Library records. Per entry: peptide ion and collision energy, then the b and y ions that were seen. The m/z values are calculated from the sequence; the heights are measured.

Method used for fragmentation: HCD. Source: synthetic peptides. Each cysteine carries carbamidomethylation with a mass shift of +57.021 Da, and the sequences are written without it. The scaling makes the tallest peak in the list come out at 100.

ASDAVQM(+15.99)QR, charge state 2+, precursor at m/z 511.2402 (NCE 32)
159.076	27	b2
175.119	42	y1
274.103	62	b3
345.140	38	b4
450.213	27	y3
578.271	100	y4
677.340	35	y5
748.377	26	y6
863.404	24	y7

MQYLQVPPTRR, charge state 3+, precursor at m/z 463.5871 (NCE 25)
175.119	2	y1
260.106	16	b2
313.690	7	y5^2+
363.224	3	y6^2+
423.170	3	b3
427.254	7	y7^2+
483.796	18	y8^2+
565.327	100	y9^2+
626.373	5	y5
629.357	31	y10^2+

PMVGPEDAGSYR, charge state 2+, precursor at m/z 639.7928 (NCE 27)
175.119	2	y1
229.101	78	b2
328.169	29	b3
385.190	15	b4
447.701	16	y8^2+
476.212	10	y9^2+
482.243	6	b5
525.746	14	y10^2+
553.273	16	y5
591.266	5	y11^2+
611.286	2	b6
668.300	8	y6
726.313	4	b7
797.350	4	b8
894.395	41	y8
951.417	100	y9
1050.485	76	y10
1181.526	12	y11

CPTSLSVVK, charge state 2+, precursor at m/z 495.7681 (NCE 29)
147.113	74	y1
246.181	44	y2
258.091	27	b2
345.250	11	y3
359.138	22	b3
415.753	99	y8^2+
432.282	38	y4
446.170	4	b4
545.366	34	y5
559.254	5	b5
632.398	66	y6
646.286	12	b6
733.445	100	y7
745.355	9	b7
830.498	46	y8
844.423	5	b8

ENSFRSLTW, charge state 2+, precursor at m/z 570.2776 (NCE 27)
205.097	100	y1
244.093	9	b2
306.145	66	y2
331.125	3	b3
634.294	4	b5
662.362	9	y5
721.326	4	b6
809.430	11	y6
834.410	38	b7
896.462	38	y7
935.458	68	b8
1010.505	5	y8

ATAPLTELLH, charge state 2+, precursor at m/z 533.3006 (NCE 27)
156.077	8	y1
173.092	8	b2
269.161	2	y2
382.245	2	y3
411.740	100	y7^2+
447.258	32	y8^2+
511.287	4	y4
612.335	17	y5
725.419	11	y6
822.472	54	y7
893.509	14	y8

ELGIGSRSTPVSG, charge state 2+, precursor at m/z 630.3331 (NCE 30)
163.071	86	y2
243.134	27	b2
300.155	44	b3
359.193	40	y4
413.239	7	b4
451.241	9	b9^2+
460.240	8	y5
499.767	9	b10^2+
549.301	9	b11^2+
592.817	8	b12^2+
713.394	5	b7
790.405	13	y8
800.426	5	b8
847.427	100	y9
901.474	51	b9
960.511	15	y10
1017.532	66	y11
1097.595	29	b11

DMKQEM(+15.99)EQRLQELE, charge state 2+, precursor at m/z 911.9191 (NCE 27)
148.060	23	y1
261.145	15	y2
503.228	23	b4
518.246	8	y4
632.271	8	b5
717.329	38	b11^2+
781.851	100	b12^2+
787.431	23	y6
788.885	46	y12^2+
838.393	100	b13^2+
854.406	77	y13^2+
915.489	23	y7
1044.532	15	y8
1191.567	15	y9
1320.610	15	y10
1448.669	15	y11

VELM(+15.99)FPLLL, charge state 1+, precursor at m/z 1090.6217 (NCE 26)
229.118	3	b2
245.186	7	y2
342.202	12	b3
455.323	100	y4
489.238	35	b4
602.391	55	y5
636.306	57	b5
733.359	13	b6
749.427	9	y6
846.443	40	b7
862.511	8	y7
959.527	55	b8

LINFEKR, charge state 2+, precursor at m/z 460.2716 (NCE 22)
175.119	5	y1
227.175	28	b2
303.214	16	y2
341.218	8	b3
347.188	37	y5^2+
403.730	26	y6^2+
432.257	6	y3
488.287	1	b4
579.325	16	y4
617.329	5	b5
693.368	100	y5
806.452	6	y6

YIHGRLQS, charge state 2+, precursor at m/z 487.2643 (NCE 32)
277.155	2	b2
349.191	100	y6^2+
405.733	9	y7^2+
414.214	7	b3
434.743	2	b7^2+
503.294	2	y4
560.315	43	y5
697.374	69	y6
810.458	4	y7

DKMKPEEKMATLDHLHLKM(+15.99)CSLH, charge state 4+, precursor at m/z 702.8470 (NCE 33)
156.077	100	y1
244.129	16	b2
269.161	5	y2
356.193	2	y3
375.170	15	b3
493.752	6	b8^2+
503.265	7	b4
516.224	3	y4
521.252	3	y8^2+
559.273	3	b9^2+
564.617	1	y14^3+
594.791	2	b10^2+
600.317	1	b5
646.324	4	y10^2+
663.259	1	y5
729.360	4	b6
759.371	3	b13^2+
760.379	4	y12^2+
769.375	9	y19^3+
810.903	3	y13^2+
812.073	4	y20^3+
846.421	5	y14^2+
847.409	4	b21^3+
855.753	2	y21^3+
858.403	5	b7
904.438	2	y7
911.942	5	y15^2+
986.498	2	b8
1041.497	3	y8
1154.581	2	y9

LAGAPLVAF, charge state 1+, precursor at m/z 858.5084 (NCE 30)
166.086	4	y1
185.128	6	b2
237.123	7	y2
242.150	36	b3
313.187	34	b4
336.192	18	y3
410.240	43	b5
523.324	49	b6
546.329	100	y5
617.366	3	y6
622.392	48	b7
693.429	12	b8

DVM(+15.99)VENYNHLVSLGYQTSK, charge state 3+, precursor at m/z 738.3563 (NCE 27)
147.113	1	y1
215.103	23	b2
234.145	3	y2
335.193	10	y3
362.138	48	b3
461.206	6	b4
463.251	3	y4
559.732	2	b9^2+
616.835	8	y11^2+
626.314	7	y5
673.857	2	y12^2+
683.336	27	y6
755.388	9	y13^2+
796.420	10	y7
812.410	32	y14^2+
876.931	86	y15^2+
883.452	54	y8
926.465	100	y16^2+
982.520	31	y9
999.983	79	y17^2+
1095.604	12	y10
1232.663	7	y11
1346.706	2	y12